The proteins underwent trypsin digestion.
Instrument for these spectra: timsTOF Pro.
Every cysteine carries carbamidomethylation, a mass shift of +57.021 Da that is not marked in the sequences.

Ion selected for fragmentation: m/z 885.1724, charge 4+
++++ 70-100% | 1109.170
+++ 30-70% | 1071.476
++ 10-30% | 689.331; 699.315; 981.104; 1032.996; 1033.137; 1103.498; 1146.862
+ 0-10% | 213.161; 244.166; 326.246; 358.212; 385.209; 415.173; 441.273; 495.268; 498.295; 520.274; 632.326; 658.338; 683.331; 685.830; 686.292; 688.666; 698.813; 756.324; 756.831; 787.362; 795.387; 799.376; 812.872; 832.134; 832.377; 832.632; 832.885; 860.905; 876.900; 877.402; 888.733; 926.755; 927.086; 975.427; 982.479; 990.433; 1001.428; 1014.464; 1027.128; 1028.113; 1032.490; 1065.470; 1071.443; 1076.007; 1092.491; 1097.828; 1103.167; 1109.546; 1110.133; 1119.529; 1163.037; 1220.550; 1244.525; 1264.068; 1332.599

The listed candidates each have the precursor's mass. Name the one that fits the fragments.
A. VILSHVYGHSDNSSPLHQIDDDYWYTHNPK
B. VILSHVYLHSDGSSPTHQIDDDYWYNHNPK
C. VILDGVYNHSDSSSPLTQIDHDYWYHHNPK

Answer: C, VILDGVYNHSDSSSPLTQIDHDYWYHHNPK. Matched ions (b and y): 9 for A, 9 for B and 28 for C.

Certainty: 99%
Explained peaks: 1109.170 (y28^3); 1071.476 (y27^3); 1033.137 (y26^3); 1032.996 (y16^2 isotope); 1146.862 (y29^3); 699.315 (y10^2 isotope); 981.104 (y24^3); 1032.490 (y16^2); 698.813 (y10^2); 832.632 (y28^4 2nd isotope); 358.212 (y3); 632.326 (y5); 495.268 (y4); 688.666 (y16^3); 1264.068 (y21^2); 927.086 (y23^3 isotope); 441.273 (b4); 1220.550 (y20^2); 877.402 (y13^2 isotope); 326.246 (b3); 1076.007 (y17^2); 213.161 (b2); 1332.599 (y22^2); 795.387 (y6); 832.885 (y28^4 3rd isotope); 1119.529 (y18^2); 385.209 (LDGV internal); 876.900 (y13^2); 1163.037 (y19^2); 756.831 (y11^2 isotope); 498.295 (b5); 756.324 (y11^2); 832.134 (y28^4); 812.872 (y12^2); 415.173 (YNH internal); 832.377 (y28^4 isotope); 926.755 (y23^3); 244.166 (y2); 888.733 (y22^3)